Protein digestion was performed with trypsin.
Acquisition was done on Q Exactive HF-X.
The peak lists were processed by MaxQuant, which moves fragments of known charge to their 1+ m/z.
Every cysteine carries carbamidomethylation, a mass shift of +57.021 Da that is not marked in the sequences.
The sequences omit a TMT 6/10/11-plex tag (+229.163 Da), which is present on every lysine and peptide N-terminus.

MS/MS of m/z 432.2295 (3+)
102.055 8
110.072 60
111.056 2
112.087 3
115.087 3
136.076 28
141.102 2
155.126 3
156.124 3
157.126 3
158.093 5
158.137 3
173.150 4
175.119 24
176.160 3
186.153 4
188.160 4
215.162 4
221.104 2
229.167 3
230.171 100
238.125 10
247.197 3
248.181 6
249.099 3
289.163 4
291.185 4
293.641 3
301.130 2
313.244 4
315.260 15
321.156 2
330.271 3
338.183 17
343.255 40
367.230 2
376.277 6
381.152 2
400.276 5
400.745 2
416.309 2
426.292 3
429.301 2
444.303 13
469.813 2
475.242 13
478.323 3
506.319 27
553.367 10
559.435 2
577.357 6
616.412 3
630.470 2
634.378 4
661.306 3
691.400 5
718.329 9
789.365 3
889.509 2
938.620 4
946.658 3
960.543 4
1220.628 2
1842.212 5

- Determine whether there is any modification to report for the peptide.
  No, none to report.

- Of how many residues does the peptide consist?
  9 amino acid residues.

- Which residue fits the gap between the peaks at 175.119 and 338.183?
  The step is 163.064; tyrosine (Y) has residue mass 163.063 and matches it.

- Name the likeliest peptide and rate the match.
  IYAGGEHYR
Probability correct: 99%
Next best: none in contention

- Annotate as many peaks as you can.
  175.119 → y1+
338.183 → y2+
475.242 → y3+
238.125 → y3++
661.306 → y5+
718.329 → y6+
789.365 → y7+
343.255 → b1+
506.319 → b2+
577.357 → b3+
634.378 → b4+
691.400 → b5+
158.093 → y1-NH3+
321.156 → y2-NH3+
293.641 → y4-H2O++
315.260 → a1+
478.323 → a2+
301.130 → internal HY
381.152 → internal GGEH
102.055 → immonium E
110.072 → immonium H
112.087 → immonium R-NH3
136.076 → immonium Y
230.171 → intact tag

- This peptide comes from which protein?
  Zinc finger protein 195 (ZNF195, O14628), residues 320 to 328.

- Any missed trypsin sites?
  It has none.

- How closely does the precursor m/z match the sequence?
  Since the calculated m/z is 432.2296, the error works out to -0.2 ppm.

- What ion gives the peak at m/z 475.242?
  The identity of the m/z 475.242 peak is y3+: the last 3 residues (HYR), charge 1+.